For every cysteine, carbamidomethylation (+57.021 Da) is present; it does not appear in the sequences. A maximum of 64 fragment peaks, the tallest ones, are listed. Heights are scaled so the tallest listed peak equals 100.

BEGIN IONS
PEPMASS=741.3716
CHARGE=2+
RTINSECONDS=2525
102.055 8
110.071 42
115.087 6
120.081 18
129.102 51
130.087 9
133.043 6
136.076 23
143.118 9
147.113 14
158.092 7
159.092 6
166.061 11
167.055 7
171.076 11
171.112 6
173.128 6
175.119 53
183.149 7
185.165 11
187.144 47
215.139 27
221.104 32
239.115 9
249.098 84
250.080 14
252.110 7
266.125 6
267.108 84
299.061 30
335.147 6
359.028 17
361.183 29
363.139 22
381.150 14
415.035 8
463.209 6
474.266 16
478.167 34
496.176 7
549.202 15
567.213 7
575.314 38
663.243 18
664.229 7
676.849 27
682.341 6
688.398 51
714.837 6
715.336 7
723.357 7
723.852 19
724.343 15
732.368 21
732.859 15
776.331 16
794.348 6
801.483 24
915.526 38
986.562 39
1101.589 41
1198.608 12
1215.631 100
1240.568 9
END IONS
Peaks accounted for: 175.119: y_1+, 361.183: y_3+, 474.266: y_4+, 575.314: y_5+, 688.398: y_6+, 801.483: y_7+, 915.526: y_8+, 986.562: y_9+, 1101.589: y_10+, 1215.631: y_11+, 676.849: y_12++, 267.108: b_2+, 381.150: b_3+, 496.176: b_4+, 567.213: b_5+, 794.348: b_7+, 158.092: y_1-NH3+, 1198.608: y_11-NH3+, 249.098: b_2-H2O+, 363.139: b_3-H2O+, 478.167: b_4-H2O+, 549.202: b_5-H2O+, 663.243: b_6-H2O+, 664.229: b_6-NH3+, 776.331: b_7-H2O+, 102.055: a_1+, 239.115: a_2+, 732.368: prec-H2O++, 732.859: prec-NH3++, 143.118: int(LG-CO), 171.112: int(LG), 187.144: int(LT-CO), 215.139: int(LT), 252.110: int(HN), 110.071: imm(H)
Best hit: EHNDANILTLGER
Posterior probability: 0.99
Not ruled out: none found
Monoisotopic mass: 1480.7270 Da
Mass error: +1.1 ppm
Bonds covered: 11 of 12
Stretches of unproven order: G11-E12

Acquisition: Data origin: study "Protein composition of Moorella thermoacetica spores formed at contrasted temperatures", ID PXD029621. Sample: Moorella thermoacetica ATCC 39073. Recorded for this sample: strain: ATCC 39073; material: spores; treatment: sporulation at 55 °C; medium: meat liver agar; extract: total spore protein extract. The sample was digested using trypsin. Spectra were recorded on Exactive Plus using HCD fragmentation.